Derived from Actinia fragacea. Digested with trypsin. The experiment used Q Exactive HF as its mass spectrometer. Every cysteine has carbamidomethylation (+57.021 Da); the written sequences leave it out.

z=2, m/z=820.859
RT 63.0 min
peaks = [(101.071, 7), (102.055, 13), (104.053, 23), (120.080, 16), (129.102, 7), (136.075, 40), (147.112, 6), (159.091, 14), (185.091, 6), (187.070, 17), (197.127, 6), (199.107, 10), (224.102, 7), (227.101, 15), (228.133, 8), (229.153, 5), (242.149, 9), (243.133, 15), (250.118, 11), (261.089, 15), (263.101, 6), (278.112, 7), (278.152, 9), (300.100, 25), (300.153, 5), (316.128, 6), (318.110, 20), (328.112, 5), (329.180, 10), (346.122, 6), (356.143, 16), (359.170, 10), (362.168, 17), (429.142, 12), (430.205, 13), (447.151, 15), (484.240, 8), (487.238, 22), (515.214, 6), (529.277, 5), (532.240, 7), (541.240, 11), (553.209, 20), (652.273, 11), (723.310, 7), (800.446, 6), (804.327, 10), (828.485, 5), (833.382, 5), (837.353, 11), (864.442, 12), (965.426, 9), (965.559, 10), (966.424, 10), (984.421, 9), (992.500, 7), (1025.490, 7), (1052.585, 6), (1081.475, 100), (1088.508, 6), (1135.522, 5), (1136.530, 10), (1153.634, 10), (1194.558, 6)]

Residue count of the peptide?
Number of residues: 14.

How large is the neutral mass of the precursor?
Multiplying (m/z − 1.00728) by 2 gives a neutral mass of 1639.703 Da.

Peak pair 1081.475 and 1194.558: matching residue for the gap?
Gap: 113.083 | Match: leucine or isoleucine (L/I) | Residue mass: 113.084

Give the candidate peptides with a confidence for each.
{"EGMELPFNAVCDMK": 0.99}

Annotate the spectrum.
147.112 is y1 +K, 278.152 is y2 +M, 553.209 is y4 +CD, 652.273 is y5 +V, 723.310 is y6 +A, 837.353 is y7 +N, 984.421 is y8 +F, 1081.475 is y9 +P, 541.240 is y9++, 1194.558 is y10 +L, 187.070 is b2 +EG, 318.110 is b3 +M, 447.151 is b4 +E, 1088.508 is b10, 129.102 is y1-H2O, 532.240 is y9-H2O++, 300.100 is b3-H2O, 429.142 is b4-H2O, 102.055 is a1, 243.133 is internal-EL, 261.089 is internal-ME, 359.170 is internal-PFN, 430.205 is internal-PFNA, 529.277 is internal-PFNAV, 104.053 is immonium M, 120.080 is immonium F

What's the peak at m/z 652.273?
The peak at m/z 652.273 is y5: the last 5 residues (VCDMK), charge 1+.